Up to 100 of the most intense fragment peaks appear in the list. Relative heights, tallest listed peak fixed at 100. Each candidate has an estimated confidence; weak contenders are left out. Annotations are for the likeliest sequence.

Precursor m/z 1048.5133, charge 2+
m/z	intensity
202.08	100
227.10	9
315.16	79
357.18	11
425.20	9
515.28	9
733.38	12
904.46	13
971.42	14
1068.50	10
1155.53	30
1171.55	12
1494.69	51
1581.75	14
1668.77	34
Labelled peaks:
* 202.08 = b2
* 227.10 = int PE
* 315.16 = b3
* 357.18 = int NEI
* 425.20 = y3
* 515.28 = b5
* 1068.50 = y8
* 1155.53 = y9
* 1494.69 = y12
* 1581.75 = y13
* 1668.77 = y14
Call: SNILSSPEISTWNEIYDK - 0.90
Calculated monoisotopic mass: 2095.0110 Da; Matched intensity: 88%; Protein: Deadenylation-dependent mRNA-decapping factor PAT1 (PAT1, P25644); Location: 651-668; Organism: Saccharomyces cerevisiae; Observed mass: 2095.012 Da

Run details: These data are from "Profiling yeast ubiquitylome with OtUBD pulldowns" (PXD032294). The specimen is from Saccharomyces cerevisiae. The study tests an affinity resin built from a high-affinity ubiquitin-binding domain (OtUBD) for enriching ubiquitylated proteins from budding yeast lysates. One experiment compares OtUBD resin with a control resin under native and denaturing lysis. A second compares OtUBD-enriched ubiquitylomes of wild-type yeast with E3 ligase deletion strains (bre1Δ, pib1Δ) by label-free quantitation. Sample details: material: whole cell lysate, affinity pulldown eluate; medium: YPD; time: mid-exponential phase. The proteins were cleaved with trypsin. Which instrument? Q Exactive.